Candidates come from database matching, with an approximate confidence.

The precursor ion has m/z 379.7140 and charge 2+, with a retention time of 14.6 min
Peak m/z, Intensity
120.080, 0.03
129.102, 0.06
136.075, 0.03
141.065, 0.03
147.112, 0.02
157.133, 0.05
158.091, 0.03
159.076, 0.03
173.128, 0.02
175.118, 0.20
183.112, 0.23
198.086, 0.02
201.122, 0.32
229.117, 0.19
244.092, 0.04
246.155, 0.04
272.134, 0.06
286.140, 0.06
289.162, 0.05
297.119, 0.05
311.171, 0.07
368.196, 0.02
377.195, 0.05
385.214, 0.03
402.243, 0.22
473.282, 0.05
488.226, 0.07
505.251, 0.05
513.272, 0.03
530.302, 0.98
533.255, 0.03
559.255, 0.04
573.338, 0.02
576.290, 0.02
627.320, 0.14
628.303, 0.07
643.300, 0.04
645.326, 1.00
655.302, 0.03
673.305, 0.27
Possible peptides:
1. LDGALNR (low)
2. IDGALNR (very low)
These differ only by I and L, which have the same mass.
Measured neutral mass: 757.413 Da
Peaks accounted for, taking the likeliest candidate:
y_1-NH3: 158.091
y_1: 175.118
a_2: 201.122
b_2: 229.117
internal-DGA: 244.092
y_2-NH3: 272.134
b_3: 286.140
y_2: 289.162
y_3-NH3: 385.214
y_3: 402.243
y_4: 473.282
y_5-NH3: 513.272
y_5: 530.302
y_6-H2O: 627.320
y_6-NH3: 628.303
y_6: 645.326

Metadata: The specimen is from Caenorhabditis elegans. Sample details: material: embryos; treatment: heat stress (26 °C); extract: GFP-Trap immunoprecipitation. Digestion: trypsin. The instrument in this experiment was Orbitrap Exploris 480; ions were fragmented by HCD.